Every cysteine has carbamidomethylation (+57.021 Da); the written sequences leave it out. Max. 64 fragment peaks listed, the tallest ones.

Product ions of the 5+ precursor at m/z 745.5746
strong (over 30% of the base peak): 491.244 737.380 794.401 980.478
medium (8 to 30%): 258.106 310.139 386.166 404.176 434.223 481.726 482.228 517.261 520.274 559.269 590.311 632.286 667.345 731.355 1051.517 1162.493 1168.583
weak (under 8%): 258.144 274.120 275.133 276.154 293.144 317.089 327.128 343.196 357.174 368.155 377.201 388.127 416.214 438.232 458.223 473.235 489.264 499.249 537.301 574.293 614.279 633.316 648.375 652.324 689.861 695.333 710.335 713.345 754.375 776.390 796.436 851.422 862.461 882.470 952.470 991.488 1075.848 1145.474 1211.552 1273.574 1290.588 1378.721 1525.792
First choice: ILCLLQETLLKDDHGAAWVQGIEENRDGLCTR
Estimated confidence: 60%
Alternatives: n/a
Measured neutral mass: 3722.837 Da
Assigned peaks: 293.144 is y7+++ | 710.335 is y12++ | 952.470 is y16++ | 991.488 is y8

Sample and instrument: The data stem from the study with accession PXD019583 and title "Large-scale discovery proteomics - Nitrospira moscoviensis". Derived from Nitrospira moscoviensis. Conditions of this sample: run type: fraction series; strain: M-1; genome: NZ_CP011801.1; material: cells; medium: NOB mineral salts medium with nitrite; setting: membrane bioreactor, steady state; extract: soluble protein fraction, high pH reversed-phase fractionated; fraction: high pH fraction 7. The digest was prepared with trypsin. Data were collected on Q Exactive.